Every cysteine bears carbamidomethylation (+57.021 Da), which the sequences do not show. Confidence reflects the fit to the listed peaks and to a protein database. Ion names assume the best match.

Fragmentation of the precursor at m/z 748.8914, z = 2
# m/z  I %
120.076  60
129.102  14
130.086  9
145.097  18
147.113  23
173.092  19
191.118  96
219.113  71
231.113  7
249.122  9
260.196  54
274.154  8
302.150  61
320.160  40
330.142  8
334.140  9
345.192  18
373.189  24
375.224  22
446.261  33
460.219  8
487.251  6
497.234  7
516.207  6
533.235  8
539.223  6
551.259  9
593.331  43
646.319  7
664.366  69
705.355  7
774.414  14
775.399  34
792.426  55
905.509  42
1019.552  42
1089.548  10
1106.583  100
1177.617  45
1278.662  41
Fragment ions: y1 +K (147.113), y2 +L (260.196), y3 +D (375.224), y4 +A (446.261), y5 +F (593.331), y6 +A (664.366), y7 +Q (792.426), y8 +L (905.509), y9 +N (1019.552), y10 +S (1106.583), y11 +A (1177.617), y12 +T (1278.662), b2 +AF (219.113), b3 +T (320.160), b7 (705.355), y1-H2O (129.102), y1-NH3 (130.086), y7-H2O (774.414), y7-NH3 (775.399), y10-NH3 (1089.548), b3-H2O (302.150), b4-H2O (373.189), b5-H2O (460.219), a2 (191.118), internal TA-CO (145.097), internal TA (173.092), internal FT-H2O (231.113), internal FT (249.122), internal FAD (334.140)
Putative IDs: {"AFTASNLQAFADLK": "99%"}
Share of listed intensity explained: 88%; Cleavages seen: 12 of 13; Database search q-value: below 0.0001; Measured neutral mass: 1495.768 Da; Order not fixed by the main ion series: A1-F2

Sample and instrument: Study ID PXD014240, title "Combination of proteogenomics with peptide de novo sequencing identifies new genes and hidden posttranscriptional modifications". Biological source: Sordaria macrospora. Recorded for this sample: strain: R19027 (wild type); genotype: wild type; genome: PRJNA391581; material: mycelium; time: 7 days; medium: BMM liquid medium; method: trypsin digestion, pH 8. The peptides result from digestion with trypsin.